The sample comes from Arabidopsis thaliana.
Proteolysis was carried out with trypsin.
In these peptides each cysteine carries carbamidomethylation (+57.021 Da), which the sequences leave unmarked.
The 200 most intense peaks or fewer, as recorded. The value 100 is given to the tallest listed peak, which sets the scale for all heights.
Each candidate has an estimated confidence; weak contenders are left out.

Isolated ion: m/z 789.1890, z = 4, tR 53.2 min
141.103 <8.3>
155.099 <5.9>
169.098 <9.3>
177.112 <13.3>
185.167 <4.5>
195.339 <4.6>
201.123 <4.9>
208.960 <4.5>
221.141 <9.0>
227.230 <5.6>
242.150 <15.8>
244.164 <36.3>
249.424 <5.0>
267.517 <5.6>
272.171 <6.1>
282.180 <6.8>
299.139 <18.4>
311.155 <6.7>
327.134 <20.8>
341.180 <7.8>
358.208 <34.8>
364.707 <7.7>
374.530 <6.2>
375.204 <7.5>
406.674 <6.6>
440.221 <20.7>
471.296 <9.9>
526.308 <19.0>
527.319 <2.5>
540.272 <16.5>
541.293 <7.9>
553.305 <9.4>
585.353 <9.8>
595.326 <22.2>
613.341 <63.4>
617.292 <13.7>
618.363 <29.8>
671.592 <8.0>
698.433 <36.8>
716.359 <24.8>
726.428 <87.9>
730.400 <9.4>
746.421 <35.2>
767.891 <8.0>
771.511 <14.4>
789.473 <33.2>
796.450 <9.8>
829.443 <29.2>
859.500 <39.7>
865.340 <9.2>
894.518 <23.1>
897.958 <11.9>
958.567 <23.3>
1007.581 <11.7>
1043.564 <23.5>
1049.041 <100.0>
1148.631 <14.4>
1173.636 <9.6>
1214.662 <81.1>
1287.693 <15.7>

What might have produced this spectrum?
RVGVNSIPAIEEVNIFKDDVVIQFINPK
Posterior probability: 99%

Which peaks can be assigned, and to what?
141.103: internal-PA-CO, 169.098: internal-PA, 201.123: internal-SI, 242.150: internal-IQ, 244.164: y2, 282.180: internal-IPA, 341.180: y3-NH3, 358.208: y3, 375.204: internal-NIF, 471.296: y4, 526.308: b5, 595.326: b6-H2O, 613.341: b6, 618.363: y5, 698.433: a7, 726.428: b7, 746.421: y6, 796.450: b15++, 859.500: y7, 894.518: b9, 958.567: y8, 1007.581: b10, 1049.041: b19++, 1214.662: y21++, 1287.693: y11
Probable second peptide in the scan: YYILPDSLNLETLLVEDTPR, 3+, precursor 788.75. Ions: 272.171: y2, 327.134: b2, 440.221: b3, 553.305: b4, 617.292: y5, 716.359: y6, 829.443: y7